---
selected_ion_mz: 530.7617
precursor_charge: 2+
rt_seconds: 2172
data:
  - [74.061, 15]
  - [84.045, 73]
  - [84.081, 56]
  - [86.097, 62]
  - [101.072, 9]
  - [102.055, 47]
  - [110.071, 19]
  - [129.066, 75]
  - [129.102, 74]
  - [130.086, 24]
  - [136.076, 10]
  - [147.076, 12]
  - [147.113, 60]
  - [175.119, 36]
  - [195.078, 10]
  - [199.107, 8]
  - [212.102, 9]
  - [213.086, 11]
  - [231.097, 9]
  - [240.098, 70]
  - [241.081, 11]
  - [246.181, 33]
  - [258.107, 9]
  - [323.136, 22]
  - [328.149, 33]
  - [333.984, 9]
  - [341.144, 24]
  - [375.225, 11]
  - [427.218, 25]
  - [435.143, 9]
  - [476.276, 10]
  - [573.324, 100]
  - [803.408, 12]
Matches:
1. EQTEPTEVK (99%)
Elemental formula: C44H73N11O19 | Intensity explained: 73% | Bond coverage: 6 of 8 | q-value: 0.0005 | Species: Glycine max | Measured neutral mass: 1059.509 Da
Peaks accounted for: immonium T at 74.06, immonium E-H2O at 84.05, immonium K-NH3 at 84.08, immonium Q at 101.07, a1 at 102.06, y1-H2O at 129.10, y1-NH3 at 130.09, y1 at 147.11, internal PT at 199.11, internal TE-H2O at 213.09, internal TE at 231.10, b2-H2O at 240.10, b2-NH3 at 241.08, y2 at 246.18, b2 at 258.11, internal TEP at 328.15, b3-H2O at 341.14, y3 at 375.23, internal PTEV at 427.22, y4 at 476.28, y5 at 573.32, y7 at 803.41

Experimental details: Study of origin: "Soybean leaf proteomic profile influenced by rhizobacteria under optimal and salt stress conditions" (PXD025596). Organism of origin: Glycine max. Experimental condition: material: leaf; setting: growth chamber, vermiculite; time: 28 days after planting. Cleavage enzyme: trypsin. The peptides were measured on Q Exactive HF.